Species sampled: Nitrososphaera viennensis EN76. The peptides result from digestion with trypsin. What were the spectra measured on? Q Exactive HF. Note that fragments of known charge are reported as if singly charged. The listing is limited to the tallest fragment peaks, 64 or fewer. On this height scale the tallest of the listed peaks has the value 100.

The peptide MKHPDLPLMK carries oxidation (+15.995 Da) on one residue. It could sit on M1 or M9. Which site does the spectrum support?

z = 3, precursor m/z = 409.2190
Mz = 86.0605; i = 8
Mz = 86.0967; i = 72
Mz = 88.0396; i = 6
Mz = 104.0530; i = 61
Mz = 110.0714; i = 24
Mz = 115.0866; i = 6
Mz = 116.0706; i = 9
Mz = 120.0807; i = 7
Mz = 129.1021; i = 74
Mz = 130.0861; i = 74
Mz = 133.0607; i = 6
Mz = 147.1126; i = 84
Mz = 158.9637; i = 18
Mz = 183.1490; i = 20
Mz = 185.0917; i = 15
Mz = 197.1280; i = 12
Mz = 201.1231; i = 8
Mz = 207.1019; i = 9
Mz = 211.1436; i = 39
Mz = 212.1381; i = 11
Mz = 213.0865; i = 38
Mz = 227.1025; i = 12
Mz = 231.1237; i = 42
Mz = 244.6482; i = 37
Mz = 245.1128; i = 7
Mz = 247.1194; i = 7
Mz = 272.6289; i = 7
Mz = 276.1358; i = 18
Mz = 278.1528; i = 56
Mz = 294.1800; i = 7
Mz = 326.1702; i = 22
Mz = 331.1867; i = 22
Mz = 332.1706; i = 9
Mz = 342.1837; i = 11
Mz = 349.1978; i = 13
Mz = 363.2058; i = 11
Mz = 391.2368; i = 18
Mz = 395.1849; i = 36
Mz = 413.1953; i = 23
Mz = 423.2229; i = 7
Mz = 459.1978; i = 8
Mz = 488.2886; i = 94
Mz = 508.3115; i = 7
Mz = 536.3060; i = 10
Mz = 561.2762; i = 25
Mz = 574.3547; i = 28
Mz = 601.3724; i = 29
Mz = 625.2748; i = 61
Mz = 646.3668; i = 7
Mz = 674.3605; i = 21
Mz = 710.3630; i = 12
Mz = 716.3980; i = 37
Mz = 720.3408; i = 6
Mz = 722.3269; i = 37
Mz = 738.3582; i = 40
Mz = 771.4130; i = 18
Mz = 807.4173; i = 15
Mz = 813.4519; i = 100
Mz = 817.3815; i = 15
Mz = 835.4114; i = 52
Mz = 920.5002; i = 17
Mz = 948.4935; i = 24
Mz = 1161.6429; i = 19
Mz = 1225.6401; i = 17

The modified residue is M1: M[+15.9949]KHPDLPLMK. The signal assigned to y4 at 488.2886, b5 at 625.2748 and y7 at 813.4519 is compatible with M1 and not with M9.

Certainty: 99%
Ions assigned:
86.0967,imm(L/I)
88.0396,imm(D)
104.0530,imm(M)
110.0714,imm(H)
129.1021,y1-18
130.0861,y1-17
147.1126,y1
183.1490,internal-LP-28
185.0917,internal-PD-28
207.1019,b3^2+
211.1436,internal-LP
212.1381,b2-64
213.0865,internal-PD
244.6482,y4^2+
276.1358,b2
278.1528,y2
326.1702,internal-PDL
342.1837,internal-PLM
349.1978,b3-64
391.2368,y3
395.1849,b3-18
413.1953,b3
423.2229,internal-PDLP
488.2886,y4
536.3060,internal-PDLPL
561.2762,b5-64
601.3724,y5
625.2748,b5
674.3605,b6-64
710.3630,a6
716.3980,y6
720.3408,b6-18
738.3582,b6
771.4130,b7-64
807.4173,a7
813.4519,y7
835.4114,b7
920.5002,a8
948.4935,b8
1225.6401,parent